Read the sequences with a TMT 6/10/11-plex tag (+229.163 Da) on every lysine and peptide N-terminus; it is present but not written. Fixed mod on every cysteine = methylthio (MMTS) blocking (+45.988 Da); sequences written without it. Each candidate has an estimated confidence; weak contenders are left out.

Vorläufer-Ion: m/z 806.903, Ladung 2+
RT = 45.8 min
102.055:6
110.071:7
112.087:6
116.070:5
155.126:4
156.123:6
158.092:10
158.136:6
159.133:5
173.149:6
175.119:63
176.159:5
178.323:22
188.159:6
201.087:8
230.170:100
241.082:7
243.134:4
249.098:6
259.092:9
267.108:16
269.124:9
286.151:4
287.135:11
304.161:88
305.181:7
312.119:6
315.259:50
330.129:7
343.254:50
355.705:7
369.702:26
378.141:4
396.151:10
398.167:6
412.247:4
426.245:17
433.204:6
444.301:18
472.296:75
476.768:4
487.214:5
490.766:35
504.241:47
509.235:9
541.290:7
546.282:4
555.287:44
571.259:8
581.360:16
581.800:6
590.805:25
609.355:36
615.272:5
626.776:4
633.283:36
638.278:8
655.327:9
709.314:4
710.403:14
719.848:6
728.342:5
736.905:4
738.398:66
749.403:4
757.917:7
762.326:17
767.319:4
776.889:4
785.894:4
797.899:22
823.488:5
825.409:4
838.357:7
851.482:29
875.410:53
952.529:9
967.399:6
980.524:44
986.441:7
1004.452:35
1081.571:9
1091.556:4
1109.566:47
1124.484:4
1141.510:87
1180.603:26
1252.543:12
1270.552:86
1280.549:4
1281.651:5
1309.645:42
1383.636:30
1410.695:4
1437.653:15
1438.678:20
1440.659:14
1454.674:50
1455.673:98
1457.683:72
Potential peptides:
* IQ(+0.98)HELEEAEER 0.50
* LQ(+0.98)HELEEAEER 0.50
Mass alone cannot separate the I and L versions.
Measured neutral mass: 1611.791 Da
Assignments (top candidate):
175.119 → y1
304.161 → y2
433.204 → y3
504.241 → y4
633.283 → y5
762.326 → y6
875.410 → y7
1004.452 → y8
1141.510 → y9
571.259 → y9++
1270.552 → y10
343.254 → b1
472.296 → b2
609.355 → b3
738.398 → b4
851.482 → b5
426.245 → b5++
980.524 → b6
490.766 → b6++
1109.566 → b7
555.287 → b7++
1180.603 → b8
590.805 → b8++
1309.645 → b9
655.327 → b9++
1438.678 → b10
719.848 → b10++
158.092 → y1-NH3
286.151 → y2-H2O
287.135 → y2-NH3
487.214 → y4-NH3
615.272 → y5-H2O
986.441 → y8-H2O
1124.484 → y9-NH3
1252.543 → y10-H2O
626.776 → y10-H2O++
1091.556 → b7-H2O
546.282 → b7-H2O++
581.800 → b8-H2O++
315.259 → a1
444.301 → a2
581.360 → a3
710.403 → a4
823.488 → a5
952.529 → a6
1081.571 → a7
1281.651 → a9
1410.695 → a10
797.899 → parent-H2O++
201.087 → internal-EA
241.082 → internal-EE-H2O
243.134 → internal-EL
259.092 → internal-EE
267.108 → internal-Q(+0.98)H
312.119 → internal-EEA-H2O
330.129 → internal-EEA
378.141 → internal-Q(+0.98)HE-H2O
396.151 → internal-Q(+0.98)HE
509.235 → internal-Q(+0.98)HEL
102.055 → imm(E)
110.071 → imm(H)
112.087 → imm(R-NH3)
230.170 → cleaved tag

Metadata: Sample origin: Mus musculus. Experimental condition: strain: C57BL/6J; material: quadriceps muscle; extract: TiO2 phosphopeptide enrichment (acetyl-lysine flow-through); sex: female; mixed groups: young, aged, aged + Corylin, pooled reference. The protease here was trypsin. The data come from Orbitrap Fusion Lumos.